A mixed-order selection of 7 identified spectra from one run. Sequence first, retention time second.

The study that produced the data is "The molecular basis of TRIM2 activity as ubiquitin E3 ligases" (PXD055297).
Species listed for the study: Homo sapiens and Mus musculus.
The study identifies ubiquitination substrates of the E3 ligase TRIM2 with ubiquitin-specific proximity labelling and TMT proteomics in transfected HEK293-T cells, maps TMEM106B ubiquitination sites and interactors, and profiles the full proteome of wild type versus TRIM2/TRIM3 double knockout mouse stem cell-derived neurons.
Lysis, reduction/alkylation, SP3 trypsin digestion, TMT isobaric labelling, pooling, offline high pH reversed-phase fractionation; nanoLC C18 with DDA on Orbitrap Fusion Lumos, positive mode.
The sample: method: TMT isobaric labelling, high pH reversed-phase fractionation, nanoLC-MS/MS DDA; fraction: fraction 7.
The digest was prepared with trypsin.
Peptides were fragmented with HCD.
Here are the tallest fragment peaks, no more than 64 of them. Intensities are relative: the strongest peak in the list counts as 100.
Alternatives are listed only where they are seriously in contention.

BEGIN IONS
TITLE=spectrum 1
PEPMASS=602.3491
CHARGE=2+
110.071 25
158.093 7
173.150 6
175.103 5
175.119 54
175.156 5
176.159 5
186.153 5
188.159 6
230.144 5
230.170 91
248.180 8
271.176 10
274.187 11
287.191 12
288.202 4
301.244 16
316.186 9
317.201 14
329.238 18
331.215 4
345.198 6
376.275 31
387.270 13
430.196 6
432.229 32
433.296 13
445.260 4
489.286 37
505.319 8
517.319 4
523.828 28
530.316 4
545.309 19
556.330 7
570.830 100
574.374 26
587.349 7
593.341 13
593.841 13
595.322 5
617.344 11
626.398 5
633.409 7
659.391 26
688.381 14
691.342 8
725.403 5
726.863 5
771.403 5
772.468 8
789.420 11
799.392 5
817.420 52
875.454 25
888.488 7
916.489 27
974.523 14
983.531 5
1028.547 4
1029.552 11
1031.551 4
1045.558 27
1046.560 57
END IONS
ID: (+229.16)-VSNSAEVIR, 0.99
Assigned peaks:
  175.119 y1
  288.202 y2
  387.270 y3
  587.349 y5
  875.454 y8
  329.238 b1
  530.316 b3
  617.344 b4
  688.381 b5
  817.420 b6
  916.489 b7
  158.093 y1-NH3
  271.176 y2-NH3
  771.403 y7-NH3
  301.244 a1
  593.341 prec-H2O 2+
  230.170 tag ion
  593.841 prec-H2O 2+ M+1
Eluted at 32.9 min

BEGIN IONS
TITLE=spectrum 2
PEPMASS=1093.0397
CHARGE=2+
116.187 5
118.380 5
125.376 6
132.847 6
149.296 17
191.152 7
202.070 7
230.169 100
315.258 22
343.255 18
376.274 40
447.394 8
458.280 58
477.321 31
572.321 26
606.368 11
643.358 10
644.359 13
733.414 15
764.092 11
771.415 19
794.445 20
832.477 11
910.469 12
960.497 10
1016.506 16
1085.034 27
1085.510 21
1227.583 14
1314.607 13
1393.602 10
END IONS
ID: (+229.16)-LDNAQTSGMEDTSETK(+229.16), 0.99
Assigned peaks:
  376.274 y1
  477.321 y2
  606.368 y3
  794.445 y5
  343.255 b1
  458.280 b2
  572.321 b3
  643.358 b4
  771.415 b5
  1016.506 b8
  315.258 a1
  230.169 tag ion
Eluted at 41.8 min

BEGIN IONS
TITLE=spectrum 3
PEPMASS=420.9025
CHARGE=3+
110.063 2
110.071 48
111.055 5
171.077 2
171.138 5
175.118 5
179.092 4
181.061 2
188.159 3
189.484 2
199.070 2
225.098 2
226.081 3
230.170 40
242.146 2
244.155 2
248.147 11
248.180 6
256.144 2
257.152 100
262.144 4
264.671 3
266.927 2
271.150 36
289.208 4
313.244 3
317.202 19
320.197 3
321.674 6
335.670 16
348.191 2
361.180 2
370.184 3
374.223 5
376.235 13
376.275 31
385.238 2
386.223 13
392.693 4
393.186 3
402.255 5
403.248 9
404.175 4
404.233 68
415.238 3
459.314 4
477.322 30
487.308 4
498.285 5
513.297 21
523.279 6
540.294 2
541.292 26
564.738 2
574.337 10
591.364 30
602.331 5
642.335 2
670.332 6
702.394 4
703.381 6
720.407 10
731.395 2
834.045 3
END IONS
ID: (+229.16)-SSHENTK(+229.16), 0.99
Assigned peaks:
  376.275 y1
  477.322 y2
  591.364 y3
  720.407 y4
  317.202 b1
  404.233 b2
  541.292 b3
  271.150 b3 2+
  670.332 b4
  335.670 b4 2+
  392.693 b5 2+
  459.314 y2-H2O
  574.337 y3-NH3
  702.394 y4-H2O
  703.381 y4-NH3
  386.223 b2-H2O
  523.279 b3-H2O
  262.144 b3-H2O 2+
  289.208 a1
  376.235 a2
  513.297 a3
  642.335 a4
  225.098 internal-SH
  110.071 Imm-H
  230.170 tag ion
Eluted at 13.6 min

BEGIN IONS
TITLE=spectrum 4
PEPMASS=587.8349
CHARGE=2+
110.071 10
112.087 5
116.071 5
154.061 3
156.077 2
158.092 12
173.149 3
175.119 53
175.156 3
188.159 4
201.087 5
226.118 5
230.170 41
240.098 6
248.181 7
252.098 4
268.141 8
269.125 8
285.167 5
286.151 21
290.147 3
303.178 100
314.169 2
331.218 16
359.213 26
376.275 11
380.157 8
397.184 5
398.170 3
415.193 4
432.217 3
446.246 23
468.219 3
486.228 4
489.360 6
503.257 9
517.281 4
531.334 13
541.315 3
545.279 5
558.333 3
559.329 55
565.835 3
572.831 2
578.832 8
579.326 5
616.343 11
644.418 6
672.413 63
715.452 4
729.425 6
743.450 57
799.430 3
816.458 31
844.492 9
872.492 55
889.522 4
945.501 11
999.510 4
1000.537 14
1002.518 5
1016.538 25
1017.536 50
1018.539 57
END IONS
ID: (+229.16)-ESLLAEQR, 0.99
Assigned peaks:
  175.119 y1
  303.178 y2
  432.217 y3
  503.257 y4
  616.343 y5
  729.425 y6
  816.458 y7
  359.213 b1
  446.246 b2
  559.329 b3
  672.413 b4
  743.450 b5
  872.492 b6
  158.092 y1-NH3
  285.167 y2-H2O
  286.151 y2-NH3
  415.193 y3-NH3
  486.228 y4-NH3
  799.430 y7-NH3
  541.315 b3-H2O
  331.218 a1
  531.334 a3
  644.418 a4
  715.452 a5
  844.492 a6
  578.832 prec-H2O 2+
  579.326 prec-NH3 2+
  201.087 internal-AE
  314.169 internal-LAE
  112.087 Imm-R-NH3
  230.170 tag ion
Eluted at 38.5 min

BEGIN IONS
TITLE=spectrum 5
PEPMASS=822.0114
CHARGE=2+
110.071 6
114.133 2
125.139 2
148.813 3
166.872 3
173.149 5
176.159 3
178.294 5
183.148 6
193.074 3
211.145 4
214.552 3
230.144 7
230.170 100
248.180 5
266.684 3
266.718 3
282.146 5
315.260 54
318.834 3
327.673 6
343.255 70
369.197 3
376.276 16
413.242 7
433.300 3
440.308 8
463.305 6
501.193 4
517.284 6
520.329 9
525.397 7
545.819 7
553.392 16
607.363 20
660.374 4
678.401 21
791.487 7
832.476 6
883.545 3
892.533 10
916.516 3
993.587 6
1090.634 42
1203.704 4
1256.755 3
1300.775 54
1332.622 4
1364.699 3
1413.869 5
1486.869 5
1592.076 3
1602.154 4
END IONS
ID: (+229.16)-IPLPTTLASGSK(+229.16), 0.99
Assigned peaks:
  376.276 y1
  463.305 y2
  520.329 y3
  607.363 y4
  678.401 y5
  791.487 y6
  892.533 y7
  993.587 y8
  1090.634 y9
  545.819 y9 2+
  1203.704 y10
  1300.775 y11
  343.255 b1
  440.308 b2
  553.392 b3
  315.260 a1
  525.397 a3
  183.148 internal-PL-CO
  211.145 internal-PL
  413.242 internal-LPTT
  230.170 tag ion
Eluted at 76.9 min

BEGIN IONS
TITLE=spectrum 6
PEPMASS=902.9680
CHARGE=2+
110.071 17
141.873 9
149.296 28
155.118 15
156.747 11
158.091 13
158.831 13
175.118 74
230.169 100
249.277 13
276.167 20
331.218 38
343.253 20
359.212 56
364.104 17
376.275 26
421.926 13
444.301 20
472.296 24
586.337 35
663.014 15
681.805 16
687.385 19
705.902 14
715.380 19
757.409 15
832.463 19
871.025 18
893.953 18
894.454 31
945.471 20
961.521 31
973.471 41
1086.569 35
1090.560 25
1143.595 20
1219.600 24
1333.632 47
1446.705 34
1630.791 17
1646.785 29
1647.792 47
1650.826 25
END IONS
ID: (+229.16)-EINEEELTGC(+57.02)ILR, 0.99
Assigned peaks:
  175.118 y1
  832.463 y7
  961.521 y8
  1090.560 y9
  1219.600 y10
  1333.632 y11
  1446.705 y12
  359.212 b1
  472.296 b2
  586.337 b3
  715.380 b4
  973.471 b6
  1086.569 b7
  1630.791 b12
  158.091 y1-NH3
  331.218 a1
  444.301 a2
  687.385 a4
  945.471 a6
  893.953 prec-H2O 2+
  894.454 prec-NH3 2+
  230.169 tag ion
Eluted at 72.6 min

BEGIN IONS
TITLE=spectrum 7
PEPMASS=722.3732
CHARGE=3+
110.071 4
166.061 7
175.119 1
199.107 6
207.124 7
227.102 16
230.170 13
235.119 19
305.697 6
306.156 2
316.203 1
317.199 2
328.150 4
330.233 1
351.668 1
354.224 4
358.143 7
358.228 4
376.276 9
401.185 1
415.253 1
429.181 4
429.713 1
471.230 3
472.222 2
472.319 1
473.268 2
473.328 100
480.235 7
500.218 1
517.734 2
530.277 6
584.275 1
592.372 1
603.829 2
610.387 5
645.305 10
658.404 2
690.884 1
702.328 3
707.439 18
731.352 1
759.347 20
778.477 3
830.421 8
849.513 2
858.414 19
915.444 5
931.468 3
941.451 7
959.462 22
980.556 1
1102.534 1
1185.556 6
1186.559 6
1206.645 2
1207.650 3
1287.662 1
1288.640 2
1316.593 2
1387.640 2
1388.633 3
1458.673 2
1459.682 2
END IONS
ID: (+229.16)-QGDDGGVTPEMAAPHPK(+229.16), 0.99
Assigned peaks:
  376.276 y1
  473.328 y2
  610.387 y3
  305.697 y3 2+
  707.439 y4
  354.224 y4 2+
  778.477 y5
  849.513 y6
  980.556 y7
  1206.645 y9
  603.829 y9 2+
  358.228 b1
  415.253 b2
  530.277 b3
  645.305 b4
  702.328 b5
  759.347 b6
  858.414 b7
  959.462 b8
  1185.556 b10
  1316.593 b11
  1387.640 b12
  1458.673 b13
  941.451 b8-H2O
  330.233 a1
  731.352 a6
  830.421 a7
  931.468 a8
  199.107 internal-TP
  207.124 internal-PH-CO
  227.102 internal-PE
  235.119 internal-PH
  306.156 internal-APH
  328.150 internal-TPE
  358.143 internal-PEM
  429.181 internal-PEMA
  500.218 internal-PEMAA
  110.071 Imm-H
  230.170 tag ion
  1186.559 b10 M+1
  1207.650 y9 M+1
  1388.633 b12 M+1
  1459.682 b13 M+1
Eluted at 40.4 min